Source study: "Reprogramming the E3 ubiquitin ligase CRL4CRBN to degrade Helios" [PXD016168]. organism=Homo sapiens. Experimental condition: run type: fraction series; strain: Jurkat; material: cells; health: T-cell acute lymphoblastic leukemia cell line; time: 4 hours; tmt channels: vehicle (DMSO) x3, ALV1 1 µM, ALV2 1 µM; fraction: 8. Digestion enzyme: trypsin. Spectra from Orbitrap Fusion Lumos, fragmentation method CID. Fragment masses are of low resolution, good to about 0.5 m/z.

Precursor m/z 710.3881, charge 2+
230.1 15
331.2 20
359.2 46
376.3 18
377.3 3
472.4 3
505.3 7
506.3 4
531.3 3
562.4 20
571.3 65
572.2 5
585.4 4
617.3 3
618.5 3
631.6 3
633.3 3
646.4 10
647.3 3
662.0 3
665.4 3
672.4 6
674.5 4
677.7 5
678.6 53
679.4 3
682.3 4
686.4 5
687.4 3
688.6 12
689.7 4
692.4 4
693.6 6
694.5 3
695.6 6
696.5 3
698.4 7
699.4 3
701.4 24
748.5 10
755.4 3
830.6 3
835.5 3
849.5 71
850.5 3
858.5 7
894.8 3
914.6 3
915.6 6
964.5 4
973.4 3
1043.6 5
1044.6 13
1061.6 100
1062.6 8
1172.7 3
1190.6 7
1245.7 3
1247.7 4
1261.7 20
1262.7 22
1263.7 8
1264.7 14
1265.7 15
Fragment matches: 376.3: y(1), 562.4: y(2), 748.5: y(3), 849.5: y(4), 964.5: y(5), 1061.6: y(6), 531.3: y(6)++, 359.2: b(1), 571.3: b(3), 672.4: b(4), 858.5: b(5), 1044.6: b(6), 1043.6: y(6)-H2O, 331.2: a(1), 701.4: p-H2O++, 377.3: y(1) isotope, 572.2: b(3) isotope, 850.5: y(4) isotope, 1062.6: y(6) isotope
Assignment: (+229.16)-EPDTWWK(+229.16), firm
Modified residues: a TMT 6/10/11-plex tag on the N-terminus and a TMT 6/10/11-plex tag on K7 | Error: +1.2 ppm | Matched intensity: 58% | Backbone bonds with an ion: 6 of 6 | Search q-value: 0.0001 | Organism: Homo sapiens | Observed mass: 1418.762 Da | Order not fixed by the main ion series: none